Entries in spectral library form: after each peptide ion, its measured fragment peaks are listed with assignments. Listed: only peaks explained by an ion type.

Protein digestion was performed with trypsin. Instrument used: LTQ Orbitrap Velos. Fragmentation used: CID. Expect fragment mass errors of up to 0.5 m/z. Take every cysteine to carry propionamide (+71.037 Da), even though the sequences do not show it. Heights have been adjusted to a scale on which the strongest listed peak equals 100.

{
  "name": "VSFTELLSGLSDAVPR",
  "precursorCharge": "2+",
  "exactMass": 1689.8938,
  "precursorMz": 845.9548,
  "mz": [272.17, 557.37, 644.33, 752.91, 772.40, 814.53, 815.56, 859.61, 901.61, 997.67, 1047.64, 1127.70, 1134.64, 1320.78, 1401.78, 1419.74],
  "abundance": [13, 15, 28, 8, 8, 49, 17, 8, 35, 8, 21, 8, 14, 24, 23, 100],
  "assignment": ["y2+", "y5+", "y6+", "y14++", "b7-H2O+", "y8+", "y8+ iso1", "b8-H2O+", "y9+", "y10-NH3+", "b10+", "y11+", "b11+", "b13+", "b14-H2O+", "b14+"]
}
Reliability: near certain

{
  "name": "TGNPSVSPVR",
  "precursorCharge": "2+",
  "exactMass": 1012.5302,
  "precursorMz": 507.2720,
  "mz": [273.11, 370.35, 371.32, 372.26, 428.28, 458.33, 459.32, 498.16, 538.30, 556.32, 557.39, 558.52, 643.26, 644.43, 645.50, 741.49, 742.50, 839.63, 855.60],
  "abundance": [12, 2, 31, 2, 33, 29, 5, 29, 5, 11, 9, 2, 5, 7, 2, 100, 27, 3, 3],
  "assignment": ["b3+", "b4+", "y3+", "y3+ iso1", "y8++", "y4+", "y4+ iso1", "precursor-H2O++", "b6-H2O+", "b6+", "y5+", "y5+ iso1", "b7+", "y6+", "y6+ iso1", "y7+", "y7+ iso1", "b9+", "y8+"]
}
Reliability: near certain